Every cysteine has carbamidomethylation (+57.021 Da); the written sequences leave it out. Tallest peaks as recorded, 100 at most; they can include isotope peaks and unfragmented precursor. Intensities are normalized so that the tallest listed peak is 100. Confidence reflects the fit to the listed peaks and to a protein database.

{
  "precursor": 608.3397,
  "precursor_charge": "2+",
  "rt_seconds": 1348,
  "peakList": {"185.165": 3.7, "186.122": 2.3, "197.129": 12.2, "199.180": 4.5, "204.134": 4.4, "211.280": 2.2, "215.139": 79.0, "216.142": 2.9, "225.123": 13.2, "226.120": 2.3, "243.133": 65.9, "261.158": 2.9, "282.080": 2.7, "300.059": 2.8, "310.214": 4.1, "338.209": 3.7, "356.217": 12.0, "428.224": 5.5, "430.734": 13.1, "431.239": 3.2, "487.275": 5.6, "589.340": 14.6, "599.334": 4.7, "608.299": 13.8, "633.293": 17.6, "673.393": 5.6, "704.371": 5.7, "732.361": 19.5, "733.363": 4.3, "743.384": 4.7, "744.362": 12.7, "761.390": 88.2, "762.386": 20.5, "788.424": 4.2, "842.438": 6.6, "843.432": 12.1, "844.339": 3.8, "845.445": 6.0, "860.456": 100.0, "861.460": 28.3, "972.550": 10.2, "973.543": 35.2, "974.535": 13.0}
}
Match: ELIVGDRQTGK
Confidence in the match: almost certain, 99%
PTMs: none
Precursor error: +2.4 ppm
Explained intensity: 76%
Annotation: 186.122 [y(2)-H2O] | 204.134 [y(2)] | 215.139 [a(2)] | 216.142 [a(2) M+1] | 225.123 [b(2)-H2O] | 243.133 [b(2)] | 338.209 [b(3)-H2O] | 356.217 [b(3)] | 428.224 [internal VGDR] | 430.734 [y(8)^2] | 431.239 [y(8)^2 M+1] | 487.275 [y(9)^2] | 589.340 [y(5)] | 599.334 [precursor-H2O^2] | 704.371 [y(6)] | 743.384 [y(7)-H2O] | 744.362 [y(7)-NH3] | 761.390 [y(7)] | 843.432 [y(8)-NH3] | 860.456 [y(8)] | 861.460 [y(8) M+1] | 973.543 [y(9)]

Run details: Source species: Leishmania mexicana MHOM/GT/2001/U1103. The sample: strain: MHOM/GT/2001/U1103 Cas9 T7; material: flagellar skeletons (axonemes) of promastigotes; genotype: parental (Cas9 T7); extract: detergent- and salt-insoluble flagellar skeleton fraction. Digestion protease: trypsin. The fragmentation method was HCD, and the measurements were made on Q Exactive.